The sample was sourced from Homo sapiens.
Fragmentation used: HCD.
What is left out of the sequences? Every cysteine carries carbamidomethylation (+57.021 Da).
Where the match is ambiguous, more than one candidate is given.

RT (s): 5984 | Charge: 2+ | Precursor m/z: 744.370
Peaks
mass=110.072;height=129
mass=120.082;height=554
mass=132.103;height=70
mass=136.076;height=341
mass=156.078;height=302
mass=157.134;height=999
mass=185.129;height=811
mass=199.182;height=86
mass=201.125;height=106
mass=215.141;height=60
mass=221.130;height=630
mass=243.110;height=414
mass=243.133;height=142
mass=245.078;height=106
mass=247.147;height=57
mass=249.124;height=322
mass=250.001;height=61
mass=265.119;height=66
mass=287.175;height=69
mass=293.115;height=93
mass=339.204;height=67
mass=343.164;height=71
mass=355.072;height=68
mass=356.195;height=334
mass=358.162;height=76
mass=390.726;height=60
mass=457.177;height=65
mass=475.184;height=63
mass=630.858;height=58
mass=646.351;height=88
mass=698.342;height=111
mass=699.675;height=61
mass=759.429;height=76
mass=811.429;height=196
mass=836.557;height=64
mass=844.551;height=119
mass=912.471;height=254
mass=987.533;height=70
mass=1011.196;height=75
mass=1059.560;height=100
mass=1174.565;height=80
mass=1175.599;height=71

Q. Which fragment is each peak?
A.
y1 +H	156.078
y2 +S	243.110
y3 +L	356.195
y6 +DNI	698.342
y7 +L	811.429
y8 +T	912.471
y9 +F	1059.560
y10 +D	1174.565
b2 +AL	185.129
a2	157.134
int(LS)	201.125
int(TL)	215.141
int(FT-CO)	221.130
int(LE)	243.133
int(ED)	245.078
int(FT)	249.124
int(LDN)	343.164
int(LED)	358.162
imm(H)	110.072
imm(F)	120.082

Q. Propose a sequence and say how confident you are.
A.
  ALEDFTLDNILSH, probability 0.90

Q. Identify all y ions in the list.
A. y1, y2, y3, y6, y7, y8, y9 and y10.